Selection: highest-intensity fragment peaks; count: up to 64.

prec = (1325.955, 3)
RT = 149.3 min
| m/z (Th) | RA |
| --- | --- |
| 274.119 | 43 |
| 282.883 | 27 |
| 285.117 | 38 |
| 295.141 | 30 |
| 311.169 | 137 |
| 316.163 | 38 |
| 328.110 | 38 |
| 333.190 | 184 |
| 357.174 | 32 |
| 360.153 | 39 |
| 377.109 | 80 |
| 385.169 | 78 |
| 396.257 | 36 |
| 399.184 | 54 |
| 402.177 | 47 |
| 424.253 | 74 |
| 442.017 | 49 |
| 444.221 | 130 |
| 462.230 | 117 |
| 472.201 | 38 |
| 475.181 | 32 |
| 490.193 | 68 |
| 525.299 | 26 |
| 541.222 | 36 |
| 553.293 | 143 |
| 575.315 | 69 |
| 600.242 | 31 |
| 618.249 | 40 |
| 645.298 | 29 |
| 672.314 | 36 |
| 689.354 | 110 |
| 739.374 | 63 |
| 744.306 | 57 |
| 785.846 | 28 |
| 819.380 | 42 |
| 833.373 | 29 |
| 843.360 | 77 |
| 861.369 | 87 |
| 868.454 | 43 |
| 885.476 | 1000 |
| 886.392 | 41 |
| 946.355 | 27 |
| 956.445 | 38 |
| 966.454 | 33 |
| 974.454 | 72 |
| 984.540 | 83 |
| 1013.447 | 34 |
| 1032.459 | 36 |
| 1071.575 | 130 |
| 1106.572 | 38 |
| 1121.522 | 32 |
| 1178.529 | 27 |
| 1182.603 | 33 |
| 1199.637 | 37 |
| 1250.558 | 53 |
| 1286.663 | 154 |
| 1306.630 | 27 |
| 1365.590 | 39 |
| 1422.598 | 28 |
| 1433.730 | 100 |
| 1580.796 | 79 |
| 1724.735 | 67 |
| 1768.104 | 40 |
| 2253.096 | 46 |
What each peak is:
333.190 y(2) +WK
462.230 y(3) +E
575.315 y(4) +I
689.354 y(5) +N
885.476 y(7) +PV
984.540 y(8) +V
1071.575 y(9) +S
1199.637 y(10) +Q
1286.663 y(11) +S
1433.730 y(12) +F
1580.796 y(13) +F
377.109 b(3) +SEC[+57.0215]
490.193 b(4) +L
618.249 b(5) +Q
861.369 b(8) +SGV
974.454 b(9) +L
1121.522 b(10) +F
1250.558 b(11) +E
1365.590 b(12) +D
1724.735 b(15) +PDF
316.163 y(2)-NH3
444.221 y(3)-H2O
868.454 y(7)-NH3
1182.603 y(10)-NH3
600.242 b(5)-H2O
843.360 b(8)-H2O
956.445 b(9)-H2O
833.373 a(8)
274.119 internal C[+57.0215]L
295.141 internal FF
311.169 internal PVN
328.110 internal DPD
357.174 internal NIE
360.153 internal PDF
385.169 internal PATD
402.177 internal C[+57.0215]LQ
424.253 internal PVNI
472.201 internal PATDS
475.181 internal DPDF
553.293 internal PVNIE
739.374 internal PVNIEW
Sequence: SEC[+57.0215]LQSGVLFEDPDFPATDSSLFFSQSVPVNIEWK - 0.99
Mods: carbamidomethylation on C3
Molecular formula: C180H263N41O59S
Calculated monoisotopic mass: 3974.8561 Da
Backbone bonds with an ion: 20 of 34
Protein: Calpain 9 (CAPN9, A0A671TLG5)
Residues: 30-64
Precursor neutral mass: 3974.843 Da
Stretches of unproven order: S1-C3, S6-V8, P13-F15, P16-L22, P29-V30, W34-K35

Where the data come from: The sample material stems from Sparus aurata. Sample details: material: skin mucus; treatment: hypoxia. The enzyme used for digestion was trypsin. The instrument used was Q Exactive.